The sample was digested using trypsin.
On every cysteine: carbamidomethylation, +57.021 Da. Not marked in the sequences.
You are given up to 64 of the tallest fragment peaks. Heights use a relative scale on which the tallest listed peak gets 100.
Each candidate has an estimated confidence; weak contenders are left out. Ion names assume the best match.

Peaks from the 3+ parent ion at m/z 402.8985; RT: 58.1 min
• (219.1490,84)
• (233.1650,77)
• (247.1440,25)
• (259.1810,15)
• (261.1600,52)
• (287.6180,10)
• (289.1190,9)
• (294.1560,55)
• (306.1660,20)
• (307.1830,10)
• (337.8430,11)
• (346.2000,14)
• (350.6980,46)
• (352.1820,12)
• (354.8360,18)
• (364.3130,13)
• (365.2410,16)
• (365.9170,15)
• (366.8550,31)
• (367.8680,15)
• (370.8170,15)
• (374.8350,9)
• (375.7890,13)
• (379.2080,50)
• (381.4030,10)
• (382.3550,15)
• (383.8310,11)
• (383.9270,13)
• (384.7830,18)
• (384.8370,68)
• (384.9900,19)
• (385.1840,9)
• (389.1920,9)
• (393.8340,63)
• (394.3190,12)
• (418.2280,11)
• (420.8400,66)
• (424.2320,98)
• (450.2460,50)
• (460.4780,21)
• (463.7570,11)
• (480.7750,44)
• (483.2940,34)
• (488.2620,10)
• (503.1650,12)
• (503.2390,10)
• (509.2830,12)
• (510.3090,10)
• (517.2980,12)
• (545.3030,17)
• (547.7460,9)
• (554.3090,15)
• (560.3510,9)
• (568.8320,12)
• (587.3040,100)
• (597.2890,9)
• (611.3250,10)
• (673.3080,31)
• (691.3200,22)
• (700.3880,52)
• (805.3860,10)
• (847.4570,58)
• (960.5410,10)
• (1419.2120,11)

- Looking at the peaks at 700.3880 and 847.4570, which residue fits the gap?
  Taking the difference yields 147.0690, in agreement with phenylalanine (F), residue mass 147.0684.

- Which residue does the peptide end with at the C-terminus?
  Arginine (R)

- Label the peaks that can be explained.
  219.1490: a2
233.1650: internal FL-CO
247.1440: b2
261.1600: internal FL
294.1560: y5²⁺
350.6980: y6²⁺
379.2080: y3
424.2320: y7²⁺
450.2460: y4
480.7750: y8²⁺
554.3090: y9²⁺
587.3040: y5
700.3880: y6
847.4570: y7
960.5410: y8

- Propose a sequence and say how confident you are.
  VFLFIHAGFR - 0.99

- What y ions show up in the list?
  y3, y4, y5, y6, y7, y8 and y9.

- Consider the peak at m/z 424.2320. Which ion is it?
  The peak at m/z 424.2320 is y7²⁺: the last 7 residues (FIHAGFR), charge 2+.